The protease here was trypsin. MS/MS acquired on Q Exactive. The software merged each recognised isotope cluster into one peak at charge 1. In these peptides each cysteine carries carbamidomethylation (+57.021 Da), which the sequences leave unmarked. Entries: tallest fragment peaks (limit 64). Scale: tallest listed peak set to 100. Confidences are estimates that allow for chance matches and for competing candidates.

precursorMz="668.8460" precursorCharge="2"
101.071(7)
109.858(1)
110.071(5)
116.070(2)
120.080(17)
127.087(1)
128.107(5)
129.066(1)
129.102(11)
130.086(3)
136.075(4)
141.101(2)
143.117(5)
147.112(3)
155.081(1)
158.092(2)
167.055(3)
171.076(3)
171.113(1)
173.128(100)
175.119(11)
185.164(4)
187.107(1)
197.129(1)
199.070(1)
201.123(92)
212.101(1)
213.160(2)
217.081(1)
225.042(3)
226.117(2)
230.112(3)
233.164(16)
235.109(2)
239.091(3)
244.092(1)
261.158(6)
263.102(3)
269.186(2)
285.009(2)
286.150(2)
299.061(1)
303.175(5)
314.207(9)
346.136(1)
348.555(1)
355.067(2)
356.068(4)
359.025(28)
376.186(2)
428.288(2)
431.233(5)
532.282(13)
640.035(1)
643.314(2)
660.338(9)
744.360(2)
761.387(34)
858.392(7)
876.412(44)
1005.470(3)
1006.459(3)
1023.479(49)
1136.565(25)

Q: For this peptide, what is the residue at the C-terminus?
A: It is arginine (R).

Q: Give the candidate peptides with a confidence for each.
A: TVIFDTQTQQR
How sure: near certain

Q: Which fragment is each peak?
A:
173.128	a2
201.123	b2
1023.479	y8
876.412	y7
761.387	y6
1136.565	y9
120.080	immonium F
233.164	int IF-CO
532.282	y4
175.119	y1
660.338	y5
314.207	b3
101.071	immonium Q
858.392	y7-H2O
261.158	int IF
303.175	y2
431.233	y3
185.164	int VI-CO
1005.470	y8-H2O
263.102	int FD
1006.459	y8-NH3
230.112	int TQ
643.314	y5-NH3
158.092	y1-NH3
286.150	y2-NH3
213.160	int VI
744.360	y6-NH3
376.186	int IFD
217.081	int DT
199.070	int DT-H2O
212.101	int TQ-H2O

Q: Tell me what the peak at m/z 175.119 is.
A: Peak at m/z 175.119, assigned y1: the last residue (R), charge 1+.